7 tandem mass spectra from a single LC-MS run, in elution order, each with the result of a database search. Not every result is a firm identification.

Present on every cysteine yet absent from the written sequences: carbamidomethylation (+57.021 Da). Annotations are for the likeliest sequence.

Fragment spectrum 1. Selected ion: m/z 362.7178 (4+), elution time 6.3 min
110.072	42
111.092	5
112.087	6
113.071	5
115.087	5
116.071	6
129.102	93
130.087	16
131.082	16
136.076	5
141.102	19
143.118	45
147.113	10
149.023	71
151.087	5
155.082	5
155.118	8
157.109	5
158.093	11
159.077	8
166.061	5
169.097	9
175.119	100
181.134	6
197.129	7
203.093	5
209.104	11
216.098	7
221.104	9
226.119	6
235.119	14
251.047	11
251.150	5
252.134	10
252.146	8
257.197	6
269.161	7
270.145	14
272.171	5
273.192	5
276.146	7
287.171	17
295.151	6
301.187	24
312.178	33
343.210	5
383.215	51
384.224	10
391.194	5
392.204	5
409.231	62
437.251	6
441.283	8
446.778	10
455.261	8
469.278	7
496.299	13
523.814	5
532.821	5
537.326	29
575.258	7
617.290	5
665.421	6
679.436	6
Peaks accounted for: 175.12 [y1]; 312.18 [y2]; 409.23 [y3]; 537.33 [y4]; 679.44 [y5]; 446.78 [y8++]; 532.82 [y10++]; 287.17 [b3]; 384.22 [b4]; 455.26 [b5]; 157.11 [y1-H2O]; 158.09 [y1-NH3]; 295.15 [y2-NH3]; 392.20 [y3-NH3]; 523.81 [y10-H2O++]; 269.16 [b3-H2O]; 270.15 [b3-NH3]; 437.25 [b5-H2O]; 216.10 [int(TGG)]; 110.07 [imm H]; 112.09 [imm R-NH3]
Plausible peptides:
- KSAPATGGVK[+14.0157]KPHR (80%)
- KSAPATGGVKK[+14.0157]PHR (5%)
Too few site-determining ions to place the modification firmly.

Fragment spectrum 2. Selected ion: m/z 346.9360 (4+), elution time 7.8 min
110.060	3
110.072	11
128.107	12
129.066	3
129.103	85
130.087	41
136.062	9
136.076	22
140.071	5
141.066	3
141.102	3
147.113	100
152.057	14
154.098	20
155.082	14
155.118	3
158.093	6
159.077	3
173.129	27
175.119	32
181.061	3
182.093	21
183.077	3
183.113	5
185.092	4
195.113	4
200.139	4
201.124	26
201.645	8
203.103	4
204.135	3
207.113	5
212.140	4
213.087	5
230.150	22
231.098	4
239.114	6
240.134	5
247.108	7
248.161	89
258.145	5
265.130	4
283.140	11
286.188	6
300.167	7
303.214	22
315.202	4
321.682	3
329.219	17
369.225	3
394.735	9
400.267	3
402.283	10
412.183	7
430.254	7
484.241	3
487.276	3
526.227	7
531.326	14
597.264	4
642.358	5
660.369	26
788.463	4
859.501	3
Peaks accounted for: 175.12 [y1]; 303.21 [y2]; 402.28 [y3]; 201.65 [y3++]; 531.33 [y4]; 660.37 [y5]; 788.46 [y6]; 394.74 [y6++]; 859.50 [y7]; 430.25 [y7++]; 487.28 [y8++]; 283.14 [b3]; 412.18 [b4]; 526.23 [b5]; 597.26 [b6]; 158.09 [y1-NH3]; 286.19 [y2-NH3]; 642.36 [y5-H2O]; 321.68 [y5-H2O++]; 182.09 [b2-H2O]; 183.08 [b2-NH3]; 265.13 [b3-H2O]
Plausible peptides:
- QAT[-18.0106]ENAKEEVKR (80%)
- QATE[-18.0106]NAKEEVKR (5%)
Too few site-determining ions to place the modification firmly.

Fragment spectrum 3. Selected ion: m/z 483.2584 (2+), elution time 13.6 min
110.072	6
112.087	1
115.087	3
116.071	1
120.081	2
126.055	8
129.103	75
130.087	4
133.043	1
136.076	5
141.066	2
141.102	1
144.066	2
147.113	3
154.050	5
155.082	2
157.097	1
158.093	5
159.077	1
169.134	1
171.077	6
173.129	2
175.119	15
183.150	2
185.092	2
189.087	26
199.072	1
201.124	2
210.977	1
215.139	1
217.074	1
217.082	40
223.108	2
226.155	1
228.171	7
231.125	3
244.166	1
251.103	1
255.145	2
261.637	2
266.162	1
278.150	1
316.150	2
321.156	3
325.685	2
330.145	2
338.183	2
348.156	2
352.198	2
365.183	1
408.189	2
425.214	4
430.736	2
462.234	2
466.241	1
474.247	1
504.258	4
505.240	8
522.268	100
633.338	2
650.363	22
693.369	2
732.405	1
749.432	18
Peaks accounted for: 175.12 [y1]; 338.18 [y2]; 425.21 [y3]; 522.27 [y4]; 261.64 [y4++]; 650.36 [y5]; 325.69 [y5++]; 749.43 [y6]; 217.08 [b2]; 316.15 [b3]; 158.09 [y1-NH3]; 321.16 [y2-NH3]; 408.19 [y3-NH3]; 504.26 [y4-H2O]; 505.24 [y4-NH3]; 633.34 [y5-NH3]; 732.41 [y6-NH3]; 430.74 [y7-H2O++]; 199.07 [b2-H2O]; 189.09 [a2]; 474.25 [parent-H2O++]; 157.10 [int(PS-CO)]; 185.09 [int(PS)]; 223.11 [int(SY-CO)]; 226.16 [int(KP)]; 228.17 [int(VK)]; 251.10 [int(SY)]; 330.15 [int(PSY-H2O)]; 348.16 [int(PSY)]; 112.09 [imm R-NH3]; 136.08 [imm Y]
Plausible peptides:
- SEVKPSYR (99%)
PTMs: none | Cleavages seen: 6 of 7

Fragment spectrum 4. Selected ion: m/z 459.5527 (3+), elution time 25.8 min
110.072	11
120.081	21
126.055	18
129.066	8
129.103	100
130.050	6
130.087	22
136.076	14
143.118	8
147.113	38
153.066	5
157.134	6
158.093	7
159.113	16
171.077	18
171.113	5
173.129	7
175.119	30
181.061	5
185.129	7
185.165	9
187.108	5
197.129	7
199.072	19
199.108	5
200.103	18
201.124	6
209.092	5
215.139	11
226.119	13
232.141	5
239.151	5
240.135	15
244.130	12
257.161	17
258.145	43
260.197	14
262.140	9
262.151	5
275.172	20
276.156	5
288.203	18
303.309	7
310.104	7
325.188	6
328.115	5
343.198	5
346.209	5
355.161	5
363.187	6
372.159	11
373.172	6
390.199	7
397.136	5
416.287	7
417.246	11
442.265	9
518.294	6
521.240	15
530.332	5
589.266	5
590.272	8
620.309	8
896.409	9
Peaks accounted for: 147.11 [y1]; 275.17 [y2]; 390.20 [y3]; 521.24 [y4]; 620.31 [y5]; 199.07 [b2]; 328.12 [b3]; 129.10 [y1-H2O]; 130.09 [y1-NH3]; 257.16 [y2-H2O]; 258.15 [y2-NH3]; 373.17 [y3-NH3]; 181.06 [b2-H2O]; 310.10 [b3-H2O]; 397.14 [b4-H2O]; 171.08 [a2]; 343.20 [int(VDK)]; 442.27 [int(VDKV)]
Plausible peptides:
- ES[-18.0106]ESVDKVMDQK (45%)
- E[-18.0106]SESVDKVMDQK (30%)
- ESE[-18.0106]SVDKVMDQK (10%)
Too few site-determining ions to place the modification firmly.

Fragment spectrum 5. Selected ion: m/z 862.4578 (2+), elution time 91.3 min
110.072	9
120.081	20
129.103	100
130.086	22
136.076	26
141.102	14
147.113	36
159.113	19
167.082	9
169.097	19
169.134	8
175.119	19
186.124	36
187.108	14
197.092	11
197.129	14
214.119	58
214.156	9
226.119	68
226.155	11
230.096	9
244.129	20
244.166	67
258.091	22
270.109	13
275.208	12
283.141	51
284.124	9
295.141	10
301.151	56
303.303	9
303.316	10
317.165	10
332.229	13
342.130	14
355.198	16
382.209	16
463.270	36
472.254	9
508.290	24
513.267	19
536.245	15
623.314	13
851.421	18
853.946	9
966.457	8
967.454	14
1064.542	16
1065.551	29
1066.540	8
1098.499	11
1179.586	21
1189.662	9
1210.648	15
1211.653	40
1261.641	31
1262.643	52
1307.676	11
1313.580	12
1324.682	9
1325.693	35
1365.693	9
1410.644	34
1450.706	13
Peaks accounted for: 147.11 [y1]; 275.21 [y2]; 332.23 [y3]; 463.27 [y4]; 1210.65 [y11]; 1324.68 [y12]; 214.12 [b2]; 301.15 [b3]; 1261.64 [b12]; 129.10 [y1-H2O]; 130.09 [y1-NH3]; 1307.68 [y12-NH3]; 197.09 [b2-NH3]; 283.14 [b3-H2O]; 284.12 [b3-NH3]; 382.21 [b4-H2O]; 186.12 [a2]; 853.95 [parent-NH3++]; 317.17 [int(MGK)]
Plausible peptides:
- VNSVNPTVVLTDMGKK with a sodium ion in place of a proton (+21.982 Da) (unlocalised) (90%)

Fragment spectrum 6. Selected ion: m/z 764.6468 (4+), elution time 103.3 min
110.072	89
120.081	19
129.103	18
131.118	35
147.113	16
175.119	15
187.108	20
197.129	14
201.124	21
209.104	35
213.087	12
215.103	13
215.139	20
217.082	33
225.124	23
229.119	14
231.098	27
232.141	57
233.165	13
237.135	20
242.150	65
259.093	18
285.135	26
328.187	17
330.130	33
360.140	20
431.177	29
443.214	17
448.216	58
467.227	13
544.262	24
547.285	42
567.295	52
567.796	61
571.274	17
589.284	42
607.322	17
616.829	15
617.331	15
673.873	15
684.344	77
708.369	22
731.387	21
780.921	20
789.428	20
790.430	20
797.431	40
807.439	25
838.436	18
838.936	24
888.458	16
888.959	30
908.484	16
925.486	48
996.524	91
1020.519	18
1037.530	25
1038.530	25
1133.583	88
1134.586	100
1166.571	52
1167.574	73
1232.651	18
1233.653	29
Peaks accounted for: 175.12 [y1]; 232.14 [y2]; 448.22 [y4]; 547.29 [y5]; 684.34 [y6]; 797.43 [y7]; 925.49 [y8]; 996.52 [y9]; 1133.58 [y10]; 567.30 [y10++]; 1232.65 [y11]; 616.83 [y11++]; 888.46 [y16++]; 242.15 [b2]; 607.32 [b5]; 708.37 [b6]; 807.44 [b7]; 908.48 [b8]; 1037.53 [b9]; 1166.57 [b10]; 225.12 [b2-NH3]; 789.43 [b7-H2O]; 187.11 [int(VS)]; 197.13 [int(IT-H2O)]; 201.12 [int(TV)]; 209.10 [int(HA)]; 213.09 [int(TE-H2O)]; 215.10 [int(DV)]; 215.14 [int(IT)]; 217.08 [int(TD)]; 229.12 [int(VE)]; 231.10 [int(TE)]; 237.14 [int(VH)]; 259.09 [int(EE)]; 328.19 [int(VDL)]; 330.13 [int(DVD)]; 360.14 [int(TEE)]; 431.18 [int(TDVD)]; 443.21 [int(DVDL)]; 467.23 [int(VEHT)]; 110.07 [imm H]; 567.80 [y10++ isotope]; 617.33 [y11++ isotope]; 790.43 [b7-H2O isotope]; 888.96 [y16++ isotope]; 1038.53 [b9 isotope]; 1134.59 [y10 isotope]; 1167.57 [b10 isotope]; 1233.65 [y11 isotope]
Plausible peptides:
- LQVEHTVTEEITDVDLVHAQIHVSEGR as its M+1 isotope (90%)
PTMs: none | Cleavages seen: 18 of 26

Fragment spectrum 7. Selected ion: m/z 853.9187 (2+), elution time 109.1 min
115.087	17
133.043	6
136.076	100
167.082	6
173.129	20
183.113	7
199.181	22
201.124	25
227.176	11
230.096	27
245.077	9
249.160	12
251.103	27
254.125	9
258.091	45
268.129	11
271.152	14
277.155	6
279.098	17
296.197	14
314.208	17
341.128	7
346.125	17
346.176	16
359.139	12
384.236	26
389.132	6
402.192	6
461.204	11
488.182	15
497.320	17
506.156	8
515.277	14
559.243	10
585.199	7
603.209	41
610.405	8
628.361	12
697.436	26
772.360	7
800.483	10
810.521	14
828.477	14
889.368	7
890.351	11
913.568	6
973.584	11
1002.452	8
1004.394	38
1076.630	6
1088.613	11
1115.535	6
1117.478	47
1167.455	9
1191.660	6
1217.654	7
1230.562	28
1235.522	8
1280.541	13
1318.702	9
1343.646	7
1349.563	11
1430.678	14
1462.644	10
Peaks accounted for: no ion series assigned
Plausible peptides: no peptide assigned

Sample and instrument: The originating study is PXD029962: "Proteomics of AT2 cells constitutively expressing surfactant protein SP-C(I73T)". The material is from Mus musculus. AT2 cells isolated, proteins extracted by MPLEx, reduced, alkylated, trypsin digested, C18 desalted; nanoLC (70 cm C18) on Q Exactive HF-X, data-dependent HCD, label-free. Conditions of this sample: strain: C57BL/6J; material: isolated lung alveolar type 2 cells; genotype: Sftpc I73T knock-in with Emc3 deletion in AT2 cells (I73T/CreERT;Emc3 flox/flox). The digestion used trypsin. Fragmentation was done with HCD.